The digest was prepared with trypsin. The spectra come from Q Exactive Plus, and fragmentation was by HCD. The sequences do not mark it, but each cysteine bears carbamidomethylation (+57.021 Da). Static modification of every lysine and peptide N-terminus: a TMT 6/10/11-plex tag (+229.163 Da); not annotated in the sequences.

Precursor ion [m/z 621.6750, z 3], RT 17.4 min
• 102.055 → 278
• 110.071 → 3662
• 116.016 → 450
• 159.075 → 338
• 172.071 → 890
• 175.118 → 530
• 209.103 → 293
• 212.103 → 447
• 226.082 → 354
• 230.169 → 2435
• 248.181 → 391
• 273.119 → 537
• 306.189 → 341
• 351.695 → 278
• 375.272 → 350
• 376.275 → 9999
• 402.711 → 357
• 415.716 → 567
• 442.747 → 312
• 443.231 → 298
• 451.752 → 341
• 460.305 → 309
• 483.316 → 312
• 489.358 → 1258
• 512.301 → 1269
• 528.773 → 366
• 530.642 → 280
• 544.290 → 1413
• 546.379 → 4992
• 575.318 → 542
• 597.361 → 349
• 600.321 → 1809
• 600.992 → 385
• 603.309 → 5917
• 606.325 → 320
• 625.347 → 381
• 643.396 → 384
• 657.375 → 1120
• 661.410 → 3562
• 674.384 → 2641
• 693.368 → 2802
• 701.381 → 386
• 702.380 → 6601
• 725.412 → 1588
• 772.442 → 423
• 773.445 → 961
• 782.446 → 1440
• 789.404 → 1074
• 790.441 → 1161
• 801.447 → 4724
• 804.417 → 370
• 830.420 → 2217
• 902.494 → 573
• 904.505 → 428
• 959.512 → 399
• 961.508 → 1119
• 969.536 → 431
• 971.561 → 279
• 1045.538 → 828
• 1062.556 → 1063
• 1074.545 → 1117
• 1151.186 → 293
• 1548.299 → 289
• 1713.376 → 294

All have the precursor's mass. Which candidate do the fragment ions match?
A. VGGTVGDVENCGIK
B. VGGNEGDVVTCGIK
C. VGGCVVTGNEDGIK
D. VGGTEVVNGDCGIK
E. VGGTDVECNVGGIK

Final answer: C, VGGCVVTGNEDGIK.

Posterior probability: 99%
Matched peaks: 376.275 (y1), 489.358 (y2), 546.379 (y3), 661.410 (y4), 790.441 (y5), 904.505 (y6), 961.508 (y7), 1062.556 (y8), 603.309 (b4), 702.380 (b5), 801.447 (b6), 902.494 (b7), 959.512 (b8), 643.396 (y4-H2O), 772.442 (y5-H2O), 1045.538 (y8-NH3), 575.318 (a4), 674.384 (a5), 159.075 (internal TG), 172.071 (internal GN), 273.119 (internal TGN), 102.055 (imm. E), 230.169 (intact tag)